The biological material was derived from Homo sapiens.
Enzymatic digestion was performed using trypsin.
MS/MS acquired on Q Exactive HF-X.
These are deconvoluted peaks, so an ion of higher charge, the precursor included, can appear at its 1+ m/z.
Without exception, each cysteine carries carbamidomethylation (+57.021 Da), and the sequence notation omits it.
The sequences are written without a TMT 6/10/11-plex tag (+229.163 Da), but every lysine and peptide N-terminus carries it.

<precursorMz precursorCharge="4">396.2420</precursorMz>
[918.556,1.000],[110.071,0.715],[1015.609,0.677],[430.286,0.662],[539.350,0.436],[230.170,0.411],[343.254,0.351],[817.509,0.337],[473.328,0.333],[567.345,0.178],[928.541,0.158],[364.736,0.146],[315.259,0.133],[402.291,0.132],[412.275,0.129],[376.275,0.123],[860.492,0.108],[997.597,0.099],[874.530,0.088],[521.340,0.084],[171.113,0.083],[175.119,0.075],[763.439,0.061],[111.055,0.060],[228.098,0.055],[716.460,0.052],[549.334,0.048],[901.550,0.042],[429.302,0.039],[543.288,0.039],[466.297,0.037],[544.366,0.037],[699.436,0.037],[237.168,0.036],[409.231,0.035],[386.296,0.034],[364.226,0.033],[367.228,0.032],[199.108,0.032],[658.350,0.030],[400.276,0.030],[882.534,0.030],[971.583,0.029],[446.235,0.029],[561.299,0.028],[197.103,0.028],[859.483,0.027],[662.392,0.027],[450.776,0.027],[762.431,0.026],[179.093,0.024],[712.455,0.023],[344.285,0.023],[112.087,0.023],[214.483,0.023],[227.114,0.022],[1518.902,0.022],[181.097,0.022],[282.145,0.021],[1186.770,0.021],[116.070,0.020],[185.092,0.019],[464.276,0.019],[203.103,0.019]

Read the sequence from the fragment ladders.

The neutral mass is 1580.939 Da for the 4+ precursor at m/z 396.2420.

y series, read from the C-terminus, starting from water plus a proton (19.018):
y1 376.275: +357.257 = K(+229.16)
y2 473.328: +97.053 = P
y4 716.460: +243.132 = a mass that would fit R + S
y5 817.509: +101.049 = T
y6 918.556: +101.047 = T
y7 1015.609: +97.053 = P
From the last y ion to the intact peptide (MH+): 566.34 = an open gap

Take a proton (1.007) as the start and read the b series from the N-terminus:
b1 343.254: +342.247 = L/I with the terminal +229.16
b2 430.286: +87.032 = S
b3 567.345: +137.059 = H

From these steps alone: LSHPTT{243.132}PK. L is written for L/I.

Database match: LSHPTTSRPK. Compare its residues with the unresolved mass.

Gap 243.132 -> SR (243.133)
Calculated mass 1580.940 Da; observed 1580.939 Da.

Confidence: 99%
Peak identities: 110.071: immonium H; 112.087: immonium R-17; 171.113: PT-28 internal; 181.097: PT-18 internal; 185.092: TT-18 internal; 199.108: PT internal; 203.103: TT internal; 230.170: tag ion; 237.168: y_2^2; 315.259: a_1; 343.254: b_1; 376.275: y_1; 402.291: a_2; 412.275: b_2-18; 430.286: b_2; 446.235: TTSR internal; 450.776: y_6-18^2; 473.328: y_2; 539.350: a_3; 543.288: PTTSR internal; 549.334: b_3-18; 567.345: b_3; 699.436: y_4-17; 716.460: y_4; 817.509: y_5; 918.556: y_6; 997.597: y_7-18; 1015.609: y_7